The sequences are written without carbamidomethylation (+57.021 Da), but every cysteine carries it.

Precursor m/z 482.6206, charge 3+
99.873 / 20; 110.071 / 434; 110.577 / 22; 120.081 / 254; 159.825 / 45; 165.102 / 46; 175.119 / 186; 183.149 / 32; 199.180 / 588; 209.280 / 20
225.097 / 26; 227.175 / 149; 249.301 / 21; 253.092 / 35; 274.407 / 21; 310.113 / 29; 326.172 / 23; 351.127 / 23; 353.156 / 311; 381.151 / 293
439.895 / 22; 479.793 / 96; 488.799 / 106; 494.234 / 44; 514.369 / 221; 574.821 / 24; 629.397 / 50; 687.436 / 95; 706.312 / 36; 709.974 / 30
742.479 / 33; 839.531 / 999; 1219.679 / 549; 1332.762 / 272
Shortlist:
1. LLAGDHPIDLLLR	99%
PTMs: none
Chemical formula: C66H112N18O18
Theoretical neutral mass: 1444.8402 Da
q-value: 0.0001
Taxon: Homo sapiens
Observed mass: 1444.840 Da
Residues whose order the peaks leave open: G4-D5
Ion assignments: y1 at 175.119; y4 at 514.369; y5 at 629.397; y6 at 742.479; y7 at 839.531; y8 2+ at 488.799; y10 2+ at 574.821; y11 at 1219.679; y12 at 1332.762; b2 at 227.175; y8-H2O 2+ at 479.793; a2 at 199.180; internal-DH-CO at 225.097; internal-DH at 253.092; internal-GDH at 310.113; internal-PID at 326.172; internal-AGDH at 381.151; imm H at 110.071

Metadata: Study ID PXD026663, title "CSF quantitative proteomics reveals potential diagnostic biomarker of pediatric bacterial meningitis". In terms of species, the sample is from Homo sapiens. The sample: material: cerebrospinal fluid. Cleaved with trypsin. What were the spectra measured on? Q Exactive. Peaks come from MaxQuant's processed lists, in which most multiply charged fragments are given as 1+.